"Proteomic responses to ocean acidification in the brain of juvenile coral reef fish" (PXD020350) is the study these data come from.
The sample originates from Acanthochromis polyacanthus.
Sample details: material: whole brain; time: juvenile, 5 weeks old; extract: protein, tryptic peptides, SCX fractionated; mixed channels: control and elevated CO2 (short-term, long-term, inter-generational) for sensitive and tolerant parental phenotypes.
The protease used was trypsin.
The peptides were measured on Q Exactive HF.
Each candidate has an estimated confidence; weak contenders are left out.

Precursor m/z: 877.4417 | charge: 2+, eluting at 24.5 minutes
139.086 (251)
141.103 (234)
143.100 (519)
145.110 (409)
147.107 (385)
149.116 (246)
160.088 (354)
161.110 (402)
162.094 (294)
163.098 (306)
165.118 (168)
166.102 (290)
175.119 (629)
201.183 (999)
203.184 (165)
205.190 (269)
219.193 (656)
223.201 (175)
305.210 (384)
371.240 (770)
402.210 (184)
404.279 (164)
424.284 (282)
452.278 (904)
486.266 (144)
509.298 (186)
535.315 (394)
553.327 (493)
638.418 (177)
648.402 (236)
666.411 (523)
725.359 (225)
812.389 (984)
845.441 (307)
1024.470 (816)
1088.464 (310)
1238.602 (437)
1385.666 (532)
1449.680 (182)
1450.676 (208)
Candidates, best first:
#1 [+304.2054]-FTLPDSPPESM[+15.9949]GR (0.90)
Formula: C69[13C]7H120N19[15N]O25S
Monoisotopic mass: 1752.8659 Da
Precursor error: +1.7 ppm
Matched intensity: 47%
Bond coverage: 4 of 12
Order not fixed by the main ion series: P4-G12
Identified fragments: y1 at 175.12 | y10 at 1088.46 | b1 at 452.28 | b2 at 553.33 | b3 at 666.41 | y4-CH4SO at 402.21 | y7-CH4SO at 725.36 | y8-CH4SO at 812.39 | y10-CH4SO at 1024.47 | y12-CH4SO at 1238.60 | b2-H2O at 535.32 | b3-H2O at 648.40 | a1 at 424.28 | a3 at 638.42 | precursor-CH4SO^2 at 845.44 | intact tag at 305.21